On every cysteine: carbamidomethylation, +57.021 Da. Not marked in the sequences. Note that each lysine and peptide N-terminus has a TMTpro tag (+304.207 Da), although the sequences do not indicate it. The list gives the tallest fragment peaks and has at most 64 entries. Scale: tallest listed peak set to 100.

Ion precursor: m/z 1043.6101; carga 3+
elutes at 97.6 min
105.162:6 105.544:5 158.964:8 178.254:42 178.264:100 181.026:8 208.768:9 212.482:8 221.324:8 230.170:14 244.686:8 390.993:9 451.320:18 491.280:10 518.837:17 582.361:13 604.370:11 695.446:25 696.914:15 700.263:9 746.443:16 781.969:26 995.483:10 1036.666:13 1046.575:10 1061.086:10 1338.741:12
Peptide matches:
1. GELKPMQVALSQDDLTVLMK | high
Matched intensity: 37%
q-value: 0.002
Measured neutral mass: 3127.808 Da
Order taken from the database: G1-E2, L3-K4, P5-Q7, L10-D14, L15-V17
Fragment annotation:
y1 451.320
b2 491.280
b4 2+ 518.837
y2 582.361
y3 695.446
b7 2+ 696.914
b8 2+ 746.443
b9 2+ 781.969
b4 1036.666
b14 2+ 1061.086

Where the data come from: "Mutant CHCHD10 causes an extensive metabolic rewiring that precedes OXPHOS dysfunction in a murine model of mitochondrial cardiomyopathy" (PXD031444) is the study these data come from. The sample derives from Mus musculus. Sample details: material: heart. Enzyme used for proteolysis: trypsin. Instrument = Orbitrap Fusion Lumos; fragmentation = HCD.